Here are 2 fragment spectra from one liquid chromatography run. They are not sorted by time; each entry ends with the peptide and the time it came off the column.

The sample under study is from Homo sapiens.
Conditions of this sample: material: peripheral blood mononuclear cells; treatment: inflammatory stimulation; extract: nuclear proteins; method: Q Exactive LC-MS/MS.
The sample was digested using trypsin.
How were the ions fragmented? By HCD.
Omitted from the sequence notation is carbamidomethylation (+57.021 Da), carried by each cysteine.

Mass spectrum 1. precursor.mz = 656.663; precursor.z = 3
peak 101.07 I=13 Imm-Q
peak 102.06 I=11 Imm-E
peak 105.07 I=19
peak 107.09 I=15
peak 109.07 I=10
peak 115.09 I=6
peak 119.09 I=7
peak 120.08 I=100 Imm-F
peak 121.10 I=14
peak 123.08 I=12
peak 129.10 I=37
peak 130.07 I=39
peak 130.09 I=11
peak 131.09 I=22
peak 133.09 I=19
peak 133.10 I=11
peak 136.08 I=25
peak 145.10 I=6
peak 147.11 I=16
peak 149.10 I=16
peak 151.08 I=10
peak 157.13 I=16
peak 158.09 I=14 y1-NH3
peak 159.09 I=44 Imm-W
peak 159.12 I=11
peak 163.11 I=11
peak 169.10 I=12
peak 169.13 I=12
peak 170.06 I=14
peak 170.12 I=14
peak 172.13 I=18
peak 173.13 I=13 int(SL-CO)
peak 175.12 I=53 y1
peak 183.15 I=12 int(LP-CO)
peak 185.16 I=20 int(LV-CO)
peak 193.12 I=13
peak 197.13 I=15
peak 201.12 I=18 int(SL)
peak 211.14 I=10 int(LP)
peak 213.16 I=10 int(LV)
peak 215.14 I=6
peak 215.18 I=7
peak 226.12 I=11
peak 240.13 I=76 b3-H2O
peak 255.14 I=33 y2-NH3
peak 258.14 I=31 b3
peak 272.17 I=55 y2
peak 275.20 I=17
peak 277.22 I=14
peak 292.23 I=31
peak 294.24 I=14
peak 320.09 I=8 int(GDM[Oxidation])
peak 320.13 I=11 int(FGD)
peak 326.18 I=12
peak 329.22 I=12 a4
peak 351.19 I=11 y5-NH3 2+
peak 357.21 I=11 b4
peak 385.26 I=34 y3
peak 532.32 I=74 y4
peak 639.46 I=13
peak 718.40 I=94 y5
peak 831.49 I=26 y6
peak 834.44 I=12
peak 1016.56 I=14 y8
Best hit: GSLVFGDM[Oxidation]EGQIWFLPR
Conf.: 0.99
tR = 223.2 min

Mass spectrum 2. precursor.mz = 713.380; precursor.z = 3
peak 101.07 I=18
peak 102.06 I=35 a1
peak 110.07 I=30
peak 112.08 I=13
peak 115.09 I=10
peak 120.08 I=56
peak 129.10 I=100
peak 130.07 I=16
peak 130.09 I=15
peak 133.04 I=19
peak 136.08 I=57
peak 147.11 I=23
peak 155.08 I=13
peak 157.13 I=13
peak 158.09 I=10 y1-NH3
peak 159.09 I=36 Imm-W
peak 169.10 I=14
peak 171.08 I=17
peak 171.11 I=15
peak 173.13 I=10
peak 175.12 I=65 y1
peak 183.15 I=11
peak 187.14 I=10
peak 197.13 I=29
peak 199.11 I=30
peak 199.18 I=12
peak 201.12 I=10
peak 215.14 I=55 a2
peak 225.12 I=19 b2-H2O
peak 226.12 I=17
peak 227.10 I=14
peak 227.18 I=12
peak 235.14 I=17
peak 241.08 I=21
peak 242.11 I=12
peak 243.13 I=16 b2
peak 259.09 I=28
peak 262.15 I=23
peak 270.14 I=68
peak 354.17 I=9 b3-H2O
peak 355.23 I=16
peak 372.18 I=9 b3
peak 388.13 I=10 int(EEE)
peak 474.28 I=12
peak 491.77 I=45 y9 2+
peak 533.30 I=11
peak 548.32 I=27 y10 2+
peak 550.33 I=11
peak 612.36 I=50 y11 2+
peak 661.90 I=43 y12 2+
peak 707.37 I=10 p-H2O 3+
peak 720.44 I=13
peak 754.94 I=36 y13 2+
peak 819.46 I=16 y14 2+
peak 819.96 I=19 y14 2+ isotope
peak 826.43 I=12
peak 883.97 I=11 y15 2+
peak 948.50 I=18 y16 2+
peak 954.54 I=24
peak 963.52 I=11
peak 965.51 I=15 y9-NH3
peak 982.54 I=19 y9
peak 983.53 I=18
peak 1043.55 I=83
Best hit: ELEEEWVKLPTSAPRPTR
Conf.: 0.99
tR = 99.6 min